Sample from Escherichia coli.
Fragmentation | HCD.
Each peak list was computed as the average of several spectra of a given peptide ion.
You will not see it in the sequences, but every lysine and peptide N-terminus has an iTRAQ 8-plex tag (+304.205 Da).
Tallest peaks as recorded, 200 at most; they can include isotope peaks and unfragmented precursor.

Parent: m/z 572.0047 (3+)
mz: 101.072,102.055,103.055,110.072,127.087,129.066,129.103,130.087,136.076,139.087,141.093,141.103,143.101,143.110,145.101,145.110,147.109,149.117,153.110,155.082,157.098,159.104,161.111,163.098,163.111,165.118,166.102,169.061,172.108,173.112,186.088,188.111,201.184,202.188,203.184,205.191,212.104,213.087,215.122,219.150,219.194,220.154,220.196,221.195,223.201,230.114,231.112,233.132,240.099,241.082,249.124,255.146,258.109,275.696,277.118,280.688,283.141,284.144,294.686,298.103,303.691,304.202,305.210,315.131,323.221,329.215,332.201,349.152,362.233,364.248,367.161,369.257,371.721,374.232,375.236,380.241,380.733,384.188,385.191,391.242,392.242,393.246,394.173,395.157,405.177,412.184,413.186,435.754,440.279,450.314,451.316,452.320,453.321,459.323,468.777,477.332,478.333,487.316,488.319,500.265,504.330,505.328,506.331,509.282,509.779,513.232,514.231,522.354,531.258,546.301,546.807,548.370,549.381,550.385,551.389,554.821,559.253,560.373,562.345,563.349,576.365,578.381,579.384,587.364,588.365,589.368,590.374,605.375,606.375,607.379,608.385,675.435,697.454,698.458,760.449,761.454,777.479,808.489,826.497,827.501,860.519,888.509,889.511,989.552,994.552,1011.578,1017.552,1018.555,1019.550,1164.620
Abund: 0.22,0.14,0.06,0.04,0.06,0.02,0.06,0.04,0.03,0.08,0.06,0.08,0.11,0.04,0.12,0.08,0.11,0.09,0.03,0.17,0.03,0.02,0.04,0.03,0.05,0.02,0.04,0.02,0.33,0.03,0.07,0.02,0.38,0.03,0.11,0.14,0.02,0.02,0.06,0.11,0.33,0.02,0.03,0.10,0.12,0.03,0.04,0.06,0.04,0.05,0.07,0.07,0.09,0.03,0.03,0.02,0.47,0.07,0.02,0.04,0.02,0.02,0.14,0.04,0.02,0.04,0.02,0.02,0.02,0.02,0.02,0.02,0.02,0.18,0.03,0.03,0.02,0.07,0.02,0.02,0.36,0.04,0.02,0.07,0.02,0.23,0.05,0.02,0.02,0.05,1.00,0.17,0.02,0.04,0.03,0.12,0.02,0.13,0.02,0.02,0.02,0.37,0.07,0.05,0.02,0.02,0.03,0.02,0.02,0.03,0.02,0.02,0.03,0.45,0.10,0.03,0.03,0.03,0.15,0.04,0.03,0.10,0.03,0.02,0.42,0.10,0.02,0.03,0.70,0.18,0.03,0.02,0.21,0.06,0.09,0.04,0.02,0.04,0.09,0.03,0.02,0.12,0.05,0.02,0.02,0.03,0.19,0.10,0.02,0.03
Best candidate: SLTPGQEFVK
P(correct): 99%
Formula: C64[13C]14H128N18[15N]2O22; Explained intensity: 62%; Source protein: Signal recognition particle protein (ffh, P0AGD7); Protein positions: 67-76; Taxon: Escherichia coli; Order not fixed by the main ion series: none
Peaks accounted for: immonium Q = 101.07 | immonium E = 102.06 | internal PG-CO = 127.09 | internal PG = 155.08 | internal GQ = 186.09 | internal QE-CO = 230.11 | internal QE-H2O = 240.10 | internal EF-CO = 249.12 | internal QE = 258.11 | y2(2+) = 275.70 | internal EF = 277.12 | internal PGQ = 283.14 | internal PGQ isotope = 284.14 | cleaved tag = 305.21 | internal GQE = 315.13 | a1 = 364.25 | internal TPGQ = 384.19 | internal TPGQ isotope = 385.19 | b1 = 392.24 | b1 isotope = 393.25 | internal QEF = 405.18 | internal PGQE = 412.18 | internal PGQE isotope = 413.19 | y1 = 451.32 | y1 isotope = 452.32 | y1 2nd isotope = 453.32 | y5-H2O(2+) = 468.78 | a2 = 477.33 | a2 isotope = 478.33 | b2-H2O = 487.32 | b2-H2O isotope = 488.32 | b2 = 505.33 | b2 isotope = 506.33 | y7-NH3(2+) = 546.30 | y7-NH3(2+) isotope = 546.81 | y2 = 550.39 | y2 isotope = 551.39 | y7(2+) = 554.82 | internal PGQEF = 559.25 | a3 = 578.38 | a3 isotope = 579.38 | b3-H2O = 588.37 | b3-H2O isotope = 589.37 | b3-H2O 2nd isotope = 590.37 | b3 = 606.38 | b3 isotope = 607.38 | b3 2nd isotope = 608.39 | y3 = 697.45 | y3 isotope = 698.46 | b5 = 760.45 | b5 isotope = 761.45 | y4-H2O = 808.49 | y4 = 826.50 | y4 isotope = 827.50 | a6 = 860.52 | b6 = 888.51 | b6 isotope = 889.51 | a7 = 989.55 | y6-NH3 = 994.55 | y6 = 1011.58 | b7 = 1017.55 | b7 isotope = 1018.56 | b7 2nd isotope = 1019.55 | b8 = 1164.62